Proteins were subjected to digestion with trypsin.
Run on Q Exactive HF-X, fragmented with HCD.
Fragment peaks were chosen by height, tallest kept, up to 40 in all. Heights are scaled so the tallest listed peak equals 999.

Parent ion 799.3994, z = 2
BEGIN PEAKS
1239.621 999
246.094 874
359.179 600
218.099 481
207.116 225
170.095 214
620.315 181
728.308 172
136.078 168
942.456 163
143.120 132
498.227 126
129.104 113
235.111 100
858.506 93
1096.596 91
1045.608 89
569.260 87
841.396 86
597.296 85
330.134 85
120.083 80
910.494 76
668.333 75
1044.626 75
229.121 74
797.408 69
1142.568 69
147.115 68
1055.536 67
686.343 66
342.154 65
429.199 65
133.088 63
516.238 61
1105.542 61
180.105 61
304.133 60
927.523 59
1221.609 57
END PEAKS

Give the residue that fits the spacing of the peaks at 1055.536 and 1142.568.
Difference 87.032, in line with serine (S) (residue mass 87.032).

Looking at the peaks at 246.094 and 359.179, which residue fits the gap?
They sit 113.085 apart, and that matches leucine or isoleucine (L/I) (residue mass 113.084).

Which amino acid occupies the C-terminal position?
K, lysine.

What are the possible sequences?
- NMIPSLTLGC(cam)GSYGK	firm

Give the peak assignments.
y12 1239.621
b2 246.094
b3 359.179
a2 218.099
y12^2+ 620.315
y7 728.308
Imm-Y 136.078
y9 942.456
y1-18 129.104
y8 841.396
y11 1142.568
y1 147.115
y10 1055.536
b3-17 342.154
y12-18 1221.609

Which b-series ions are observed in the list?
b2 and b3.